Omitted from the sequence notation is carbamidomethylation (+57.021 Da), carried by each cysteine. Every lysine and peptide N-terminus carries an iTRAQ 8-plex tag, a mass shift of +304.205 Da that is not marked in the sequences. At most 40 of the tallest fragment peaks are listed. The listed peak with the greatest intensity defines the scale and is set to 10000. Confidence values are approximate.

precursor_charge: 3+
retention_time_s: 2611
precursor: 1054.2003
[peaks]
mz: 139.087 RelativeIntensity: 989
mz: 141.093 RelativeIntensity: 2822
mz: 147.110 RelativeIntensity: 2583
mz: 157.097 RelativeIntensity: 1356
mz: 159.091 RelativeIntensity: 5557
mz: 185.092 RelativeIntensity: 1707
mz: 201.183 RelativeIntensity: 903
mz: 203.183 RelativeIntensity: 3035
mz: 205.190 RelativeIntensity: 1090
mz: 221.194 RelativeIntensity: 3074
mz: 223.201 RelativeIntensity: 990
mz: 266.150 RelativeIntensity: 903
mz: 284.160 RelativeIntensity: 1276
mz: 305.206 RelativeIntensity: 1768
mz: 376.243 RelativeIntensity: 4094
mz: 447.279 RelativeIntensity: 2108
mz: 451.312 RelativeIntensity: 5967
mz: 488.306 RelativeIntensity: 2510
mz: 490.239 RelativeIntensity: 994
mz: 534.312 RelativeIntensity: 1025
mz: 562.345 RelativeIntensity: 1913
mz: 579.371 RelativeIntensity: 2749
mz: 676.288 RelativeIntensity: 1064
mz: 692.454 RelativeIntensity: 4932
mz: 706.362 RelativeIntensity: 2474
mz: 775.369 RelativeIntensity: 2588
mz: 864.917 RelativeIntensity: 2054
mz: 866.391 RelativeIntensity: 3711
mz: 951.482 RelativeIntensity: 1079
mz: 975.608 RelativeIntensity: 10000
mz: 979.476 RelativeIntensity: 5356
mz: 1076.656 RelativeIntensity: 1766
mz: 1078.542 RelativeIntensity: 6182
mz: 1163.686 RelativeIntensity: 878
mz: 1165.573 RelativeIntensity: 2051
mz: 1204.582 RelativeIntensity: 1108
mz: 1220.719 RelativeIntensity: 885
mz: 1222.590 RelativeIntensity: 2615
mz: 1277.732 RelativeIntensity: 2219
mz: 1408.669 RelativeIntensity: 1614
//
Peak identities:
975.61,y6
1078.54,b8
451.31,y1
159.09,immonium W
979.48,b7
692.45,y3
376.24,b1
866.39,b6
579.37,y2
1222.59,b10
488.31,y6²⁺
706.36,b5
1277.73,y10
447.28,b2
1165.57,b9
562.35,y2-NH3
1076.66,y7
185.09,internal PS
1408.67,b11
157.10,internal PS-CO
284.16,internal PSV
1204.58,b10-H2O
951.48,a7
534.31,b3
266.15,internal PSV-H2O
1220.72,y9
1163.69,y8
Best hit: AASGDCIVSGWGTTSEGGSTPSVLQK, probability 0.99
PTMs: only the fixed ones
Elemental formula: C120[13C]14H218N36[15N]2O47S
Calculated mass: 3159.5968 Da
Backbone bonds with an ion: 18 of 25
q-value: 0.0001
Measured neutral mass: 3159.579 Da
Termini: one end was not made by the enzyme
Residues whose order the peaks leave open: G4-D5, G12-E16, P21-V23

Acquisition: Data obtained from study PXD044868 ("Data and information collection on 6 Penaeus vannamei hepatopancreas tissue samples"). Species of origin: Penaeus vannamei. Experimental condition: material: hepatopancreas; treatment: white spot syndrome virus infection; time: 12 h post infection. The proteins were cleaved with trypsin. Spectra were acquired on Q Exactive HF.